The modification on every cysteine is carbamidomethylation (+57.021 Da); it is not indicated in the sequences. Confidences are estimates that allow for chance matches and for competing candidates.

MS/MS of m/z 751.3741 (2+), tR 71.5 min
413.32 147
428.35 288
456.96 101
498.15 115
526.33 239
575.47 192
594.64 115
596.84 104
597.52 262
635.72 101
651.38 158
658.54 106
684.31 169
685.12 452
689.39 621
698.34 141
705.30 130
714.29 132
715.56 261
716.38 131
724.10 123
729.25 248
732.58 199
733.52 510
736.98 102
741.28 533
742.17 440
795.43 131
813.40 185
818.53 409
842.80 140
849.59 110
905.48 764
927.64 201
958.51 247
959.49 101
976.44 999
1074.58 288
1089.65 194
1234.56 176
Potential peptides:
1. GLELIASENFCSR(+6) (confidence 0.99)
Modifications: a heavy SILAC label on R13 | Theoretical neutral mass: 1500.7338 Da | Error: -0.1 ppm | Explained intensity: 56% | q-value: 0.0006 | Taxon: Mus musculus | Neutral mass: 1500.734 Da
Peak labels: b4 413.32; y3 428.35; b5 526.33; y4 575.47; b6 597.52; b7 684.31; y5 689.39; b8-18 795.43; b8 813.40; y6 818.53; y7 905.48; b9 927.64; y8-18 958.51; y8-18 iso1 959.49; y8 976.44; b10 1074.58; y9 1089.65; b11 1234.56

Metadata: The sample originates from Mus musculus. Sample conditions: strain: TtT/GF; material: cultured cells; silac mix: vehicle (light) and TGFβ (heavy); fraction: fraction 4. Digestion protease: trypsin. The spectra were recorded on LTQ Orbitrap. Fragment masses are of low resolution, good to about 0.5 m/z.